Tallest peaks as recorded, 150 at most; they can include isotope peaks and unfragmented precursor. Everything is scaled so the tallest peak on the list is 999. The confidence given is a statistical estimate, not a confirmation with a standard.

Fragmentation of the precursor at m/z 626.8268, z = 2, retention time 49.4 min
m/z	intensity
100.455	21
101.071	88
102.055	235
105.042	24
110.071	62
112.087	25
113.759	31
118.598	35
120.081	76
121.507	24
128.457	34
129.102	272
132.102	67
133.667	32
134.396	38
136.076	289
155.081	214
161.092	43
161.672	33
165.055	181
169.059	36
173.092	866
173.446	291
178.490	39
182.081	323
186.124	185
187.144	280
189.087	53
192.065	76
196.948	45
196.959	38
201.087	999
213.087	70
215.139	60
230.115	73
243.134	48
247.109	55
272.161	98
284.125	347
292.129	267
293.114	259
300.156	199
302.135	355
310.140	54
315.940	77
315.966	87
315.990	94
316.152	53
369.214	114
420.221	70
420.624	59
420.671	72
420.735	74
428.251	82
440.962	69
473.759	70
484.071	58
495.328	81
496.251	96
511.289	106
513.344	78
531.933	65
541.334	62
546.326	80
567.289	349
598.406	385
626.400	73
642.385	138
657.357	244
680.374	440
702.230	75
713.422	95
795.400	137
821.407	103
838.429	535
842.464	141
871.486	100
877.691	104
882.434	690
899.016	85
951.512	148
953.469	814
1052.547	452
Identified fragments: {"182.081": "y_1", "310.140": "y_2", "838.429": "y_7", "951.512": "y_8", "201.087": "b_2", "302.135": "b_3", "713.422": "b_7", "842.464": "b_8", "292.129": "y_2-18", "293.114": "y_2-17", "821.407": "y_7-17", "284.125": "b_3-18", "173.092": "a_2", "272.161": "int. TLG", "428.251": "int. GKLE", "101.071": "imm(Q)", "102.055": "imm(E)", "136.076": "imm(Y)"}
Best match: AETLGKLETQY (99%)
Modified residues: none
Molecular formula: C55H89N13O20
Cleavages seen: 7 of 10
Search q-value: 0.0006
Stretches of unproven order: A1-E2, G5-L7

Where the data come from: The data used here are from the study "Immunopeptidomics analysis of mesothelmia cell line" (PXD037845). The sample is from Homo sapiens. Data were acquired on peptides that had not been treated with a protease. MS used: Orbitrap Fusion.